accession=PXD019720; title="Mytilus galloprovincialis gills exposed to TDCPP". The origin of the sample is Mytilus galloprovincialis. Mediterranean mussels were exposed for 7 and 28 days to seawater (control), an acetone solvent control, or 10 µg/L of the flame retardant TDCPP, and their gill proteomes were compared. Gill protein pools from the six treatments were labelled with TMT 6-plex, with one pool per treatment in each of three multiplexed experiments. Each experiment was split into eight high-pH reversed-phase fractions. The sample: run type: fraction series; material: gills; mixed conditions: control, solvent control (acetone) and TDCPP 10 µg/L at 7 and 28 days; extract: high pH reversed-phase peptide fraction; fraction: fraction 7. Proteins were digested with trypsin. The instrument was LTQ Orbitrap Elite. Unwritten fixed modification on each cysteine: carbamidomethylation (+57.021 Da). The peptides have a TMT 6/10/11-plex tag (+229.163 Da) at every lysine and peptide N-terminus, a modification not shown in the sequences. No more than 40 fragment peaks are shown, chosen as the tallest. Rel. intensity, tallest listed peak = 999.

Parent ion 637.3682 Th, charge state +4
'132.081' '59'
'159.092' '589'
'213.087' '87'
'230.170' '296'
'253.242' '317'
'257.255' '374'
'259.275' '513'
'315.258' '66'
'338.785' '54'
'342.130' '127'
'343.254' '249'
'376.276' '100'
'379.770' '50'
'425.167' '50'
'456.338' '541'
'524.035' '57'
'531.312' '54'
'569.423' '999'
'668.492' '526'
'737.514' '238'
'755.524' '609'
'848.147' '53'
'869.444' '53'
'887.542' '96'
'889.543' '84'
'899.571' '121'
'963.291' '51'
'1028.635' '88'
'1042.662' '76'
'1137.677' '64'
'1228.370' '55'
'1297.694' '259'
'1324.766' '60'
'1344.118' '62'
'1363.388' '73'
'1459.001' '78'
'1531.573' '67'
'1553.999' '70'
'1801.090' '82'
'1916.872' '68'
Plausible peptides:
  IILVSWSPDEAPM[Oxidation]KEK (probable)
PTMs: oxidation on M13
Formula: C108[13C]12H195N22[15N]3O32S
Precursor error: +0.1 ppm
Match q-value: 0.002
Measured neutral mass: 2545.444 Da
Fragment matches: b3 at 569.423, b5 at 755.524, Imm-W at 159.092, b2 at 456.338, b4 at 668.492, whole tag at 230.170, b1 at 343.254, b5-H2O at 737.514, PDE internal at 342.130, y1 at 376.276, b7 at 1028.635, PD internal at 213.087, y5-CH4SO at 1042.662, a1 at 315.258